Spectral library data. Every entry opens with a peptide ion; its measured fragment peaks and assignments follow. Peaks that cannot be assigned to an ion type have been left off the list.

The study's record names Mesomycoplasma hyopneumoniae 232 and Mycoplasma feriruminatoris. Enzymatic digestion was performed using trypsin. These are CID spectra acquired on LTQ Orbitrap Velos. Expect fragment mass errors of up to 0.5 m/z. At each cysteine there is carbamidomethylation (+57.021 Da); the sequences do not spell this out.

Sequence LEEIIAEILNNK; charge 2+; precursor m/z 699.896
- [243.12,10] "b(2)"
- [354.14,10] "b(3)-H2O"
- [372.16,18] "b(3)"
- [375.15,37] "y(3)"
- [467.29,8] "b(4)-H2O"
- [485.20,23] "b(4)"
- [488.34,30] "y(4)"
- [584.34,14] "y(5)-NH3"
- [598.30,22] "b(5)"
- [601.27,23] "y(5)"
- [712.46,7] "y(6)-H2O"
- [730.47,30] "y(6)"
- [731.51,9] "y(6) isotope"
- [784.54,8] "y(7)-NH3"
- [798.37,28] "b(7)"
- [801.46,100] "y(7)"
- [802.54,34] "y(7) isotope"
- [911.61,35] "b(8)"
- [912.57,14] "b(8) isotope"
- [914.58,52] "y(8)"
- [915.50,16] "y(8) isotope"
- [1024.67,42] "b(9)"
- [1025.71,19] "b(9) isotope"
- [1027.73,11] "y(9)"
- [1156.71,18] "y(10)"
- [1157.79,9] "y(10) isotope"
Certainty: secure, 99%

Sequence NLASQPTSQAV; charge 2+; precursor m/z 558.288
- [189.15,1] "y(2)"
- [228.07,5] "b(2)"
- [299.12,12] "b(3)"
- [404.15,5] "y(4)"
- [496.21,17] "b(5)-H2O"
- [514.24,49] "b(5)"
- [515.28,3] "b(5) isotope"
- [584.38,2] "y(6)-H2O"
- [585.29,3] "y(6)-NH3"
- [602.29,100] "y(6)"
- [603.38,9] "y(6) isotope"
- [730.43,4] "y(7)"
- [771.32,3] "a(8)"
- [817.45,4] "y(8)"
- [888.42,2] "y(9)"
- [927.46,9] "b(9)"
- [928.46,2] "b(9) isotope"
- [998.47,7] "b(10)"
- [999.66,2] "b(10) isotope"
Certainty: secure, 99%

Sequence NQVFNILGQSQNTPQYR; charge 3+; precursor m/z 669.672
- [243.05,23] "b(2)"
- [282.25,13] "y(4)++"
- [342.14,25] "b(3)"
- [489.23,15] "b(4)"
- [497.44,12] "y(8)++"
- [561.52,12] "y(9)++"
- [563.32,100] "y(4)"
- [564.30,33] "y(4) isotope"
- [589.97,32] "y(10)++"
- [603.34,12] "b(5)"
- [714.04,10] "b(13)-H2O++"
- [716.43,43] "b(6)"
- [717.46,21] "b(6) isotope"
- [723.06,82] "b(13)++"
- [778.42,41] "y(6)"
- [779.45,22] "y(6) isotope"
- [812.46,28] "b(7)-NH3"
- [813.51,11] "b(7)-NH3 isotope"
- [829.46,24] "b(7)"
- [830.58,14] "b(7) isotope"
- [833.58,17] "y(14)++"
- [883.29,26] "y(15)++"
- [906.47,13] "y(7)"
- [907.47,8] "y(7) isotope"
- [916.89,10] "b(16)++"
- [993.59,8] "y(8)"
- [1014.56,11] "b(9)"
Certainty: secure, 99%